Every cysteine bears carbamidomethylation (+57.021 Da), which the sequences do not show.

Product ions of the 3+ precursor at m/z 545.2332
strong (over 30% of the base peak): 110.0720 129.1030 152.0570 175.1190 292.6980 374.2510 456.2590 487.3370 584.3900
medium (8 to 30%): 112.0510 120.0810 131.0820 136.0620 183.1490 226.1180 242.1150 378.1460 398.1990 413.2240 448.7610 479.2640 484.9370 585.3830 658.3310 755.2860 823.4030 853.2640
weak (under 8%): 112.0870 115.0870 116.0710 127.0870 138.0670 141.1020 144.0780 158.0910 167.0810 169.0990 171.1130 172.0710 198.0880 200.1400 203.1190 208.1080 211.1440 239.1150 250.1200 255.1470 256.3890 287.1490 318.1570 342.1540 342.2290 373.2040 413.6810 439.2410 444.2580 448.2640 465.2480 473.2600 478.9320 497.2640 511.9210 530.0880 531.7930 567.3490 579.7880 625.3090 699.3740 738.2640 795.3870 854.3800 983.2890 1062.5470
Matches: {"KEES[Phospho]DS[Phospho]DVPIAKR": 0.90}
Mods: phosphorylation on S4 and phosphorylation on S6 | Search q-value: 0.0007 | Protein: DNA topoisomerase I (NCU09118, V5IQ16) | Measured neutral mass: 1632.678 Da | Residues whose order the peaks leave open: K1-D7, A11-K12
Fragment assignments: 112.09 imm. R-NH3, 158.09 y1-NH3, 175.12 y1, 292.70 y5++, 342.23 y6++, 374.25 y3, 487.34 y4, 584.39 y5, 853.26 b7-H3PO4

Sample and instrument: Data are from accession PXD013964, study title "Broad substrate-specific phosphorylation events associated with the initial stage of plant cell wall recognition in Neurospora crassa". Sampled organism(s): Neurospora crassa. Conditions of this sample: strain: FGSC 2489; genotype: wild type; medium: Vogel's salts, pre-grown on 2% sucrose; treatment: D-xylose; dose: 2 mM; time: 2 minute; extract: IMAC phosphopeptide enrichment. The digesting enzyme was trypsin. Data acquired on Q Exactive.